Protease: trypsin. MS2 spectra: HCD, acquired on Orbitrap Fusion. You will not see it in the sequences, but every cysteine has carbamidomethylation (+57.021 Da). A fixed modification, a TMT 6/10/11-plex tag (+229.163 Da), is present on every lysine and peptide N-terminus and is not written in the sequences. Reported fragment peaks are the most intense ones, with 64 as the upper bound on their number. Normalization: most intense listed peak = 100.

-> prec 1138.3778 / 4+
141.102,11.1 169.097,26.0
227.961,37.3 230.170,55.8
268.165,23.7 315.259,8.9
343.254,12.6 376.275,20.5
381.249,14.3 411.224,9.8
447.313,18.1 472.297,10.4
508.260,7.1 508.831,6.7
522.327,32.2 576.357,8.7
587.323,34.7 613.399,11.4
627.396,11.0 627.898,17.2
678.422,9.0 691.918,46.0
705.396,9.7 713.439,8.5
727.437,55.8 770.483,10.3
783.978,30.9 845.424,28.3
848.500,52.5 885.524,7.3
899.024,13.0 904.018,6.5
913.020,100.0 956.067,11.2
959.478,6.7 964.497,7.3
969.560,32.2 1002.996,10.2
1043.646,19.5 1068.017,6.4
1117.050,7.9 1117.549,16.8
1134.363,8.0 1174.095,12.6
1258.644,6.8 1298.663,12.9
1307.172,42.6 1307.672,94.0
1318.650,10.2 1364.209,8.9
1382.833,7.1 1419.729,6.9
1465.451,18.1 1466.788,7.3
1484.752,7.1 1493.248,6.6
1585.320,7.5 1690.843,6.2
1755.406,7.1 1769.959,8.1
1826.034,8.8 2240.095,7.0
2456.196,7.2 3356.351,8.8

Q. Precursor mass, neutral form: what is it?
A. It comes to 4549.482 Da, via (m/z − 1.00728) × 4.

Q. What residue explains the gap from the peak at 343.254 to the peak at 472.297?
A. The separation is 129.043, consistent with glutamate (E) at residue mass 129.043.

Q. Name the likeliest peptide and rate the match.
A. IEDVKPIEAIEEIPAVIVESLDQSRPQEMQEEAK - 0.90

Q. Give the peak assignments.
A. b12++ (913.020) | y21++ 13C (1307.672) | intact tag (230.170) | b9++ (727.437) | b11++ (848.500) | b8++ (691.918) | y21++ (1307.172) | b3+ (587.323) | b5++ (522.327) | b13++ (969.560) | b10++ (783.978) | y12++ (845.424) | int. PA (169.097) | int. PAV (268.165) | y1+ (376.275) | b5+ (1043.646) | y2+ (447.313) | y17++ 13C (1117.549) | int. IPAV (381.249) | y21-NH3++ (1298.663) | b1+ (343.254) | int. PA-CO (141.102) | b7++ (627.396) | b2+ (472.297) | y9+ (1318.650) | y15++ (1002.996) | int. PIEA (411.224) | y4+ (705.396) | a1+ (315.259) | y3+ (576.357) | y17++ (1117.050) | y6+ (964.497) | b8+ (1382.833) | y23-NH3++ (1419.729) | y20++ (1258.644) | y14++ (959.478) | b12-H2O++ (904.018)

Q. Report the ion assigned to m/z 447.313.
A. It is y2+ at m/z 447.313: the last 2 residues (AK), charge 1+.

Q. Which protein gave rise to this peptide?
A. LP10131p (Dmel\CG12009, Q9VZR6), residues 380 to 413.

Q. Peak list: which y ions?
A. y1, y2, y3, y4, y6, y9, y12, y14, y15, y17, y20 and y21.